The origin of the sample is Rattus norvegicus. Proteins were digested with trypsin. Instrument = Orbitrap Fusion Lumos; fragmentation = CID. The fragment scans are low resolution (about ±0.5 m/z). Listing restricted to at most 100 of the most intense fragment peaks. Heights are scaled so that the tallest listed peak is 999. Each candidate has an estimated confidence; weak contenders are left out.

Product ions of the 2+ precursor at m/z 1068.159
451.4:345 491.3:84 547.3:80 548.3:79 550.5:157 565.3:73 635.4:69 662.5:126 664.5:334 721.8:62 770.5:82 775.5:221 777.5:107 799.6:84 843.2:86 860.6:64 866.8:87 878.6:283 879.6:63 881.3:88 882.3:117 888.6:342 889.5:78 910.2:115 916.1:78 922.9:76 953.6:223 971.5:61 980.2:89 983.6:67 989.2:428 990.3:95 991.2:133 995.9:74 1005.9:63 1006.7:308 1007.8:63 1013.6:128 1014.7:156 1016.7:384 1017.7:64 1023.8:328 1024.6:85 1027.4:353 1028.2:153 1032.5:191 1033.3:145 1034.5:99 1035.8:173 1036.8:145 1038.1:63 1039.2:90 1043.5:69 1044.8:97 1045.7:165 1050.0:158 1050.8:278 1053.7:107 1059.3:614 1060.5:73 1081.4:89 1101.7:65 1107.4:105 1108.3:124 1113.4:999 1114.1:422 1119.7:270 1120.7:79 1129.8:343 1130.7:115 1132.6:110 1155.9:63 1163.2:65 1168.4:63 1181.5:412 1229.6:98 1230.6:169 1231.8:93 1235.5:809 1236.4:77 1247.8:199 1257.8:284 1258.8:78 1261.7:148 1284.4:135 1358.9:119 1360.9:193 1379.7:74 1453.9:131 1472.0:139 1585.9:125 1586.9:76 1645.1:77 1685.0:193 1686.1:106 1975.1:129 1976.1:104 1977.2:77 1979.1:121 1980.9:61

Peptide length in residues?
It has 14 residues.

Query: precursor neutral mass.
Evaluating 2 × (m/z − 1.00728) gives 2134.303 Da.

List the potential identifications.
1) (+304.21)-SVGNLLQLQTLNVK(+304.21) (0.99)

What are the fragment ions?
{"y_1": 451.4, "y_2": 550.5, "y_3": 664.5, "y_4": 777.5, "y_5": 878.6, "y_6": 1006.7, "y_7": 1119.7, "y_8": 1247.8, "y_9": 1360.9, "y_12": 1645.1, "b_2": 491.3, "b_3": 548.3, "b_4": 662.5, "b_5": 775.5, "b_6": 888.6, "b_7": 1016.7, "b_8": 1129.8, "b_9": 1257.8, "b_10": 1358.9, "b_11": 1472.0, "b_12": 1585.9, "b_13": 1685.0, "b_11-H2O": 1453.9, "precursor-H2O++": 1059.3, "y_5 isotope": 879.6, "b_6 isotope": 889.5, "y_6 isotope": 1007.8, "b_7 isotope": 1017.7, "y_7 isotope": 1120.7, "b_8 isotope": 1130.7, "b_9 isotope": 1258.8, "b_12 isotope": 1586.9, "b_13 isotope": 1686.1}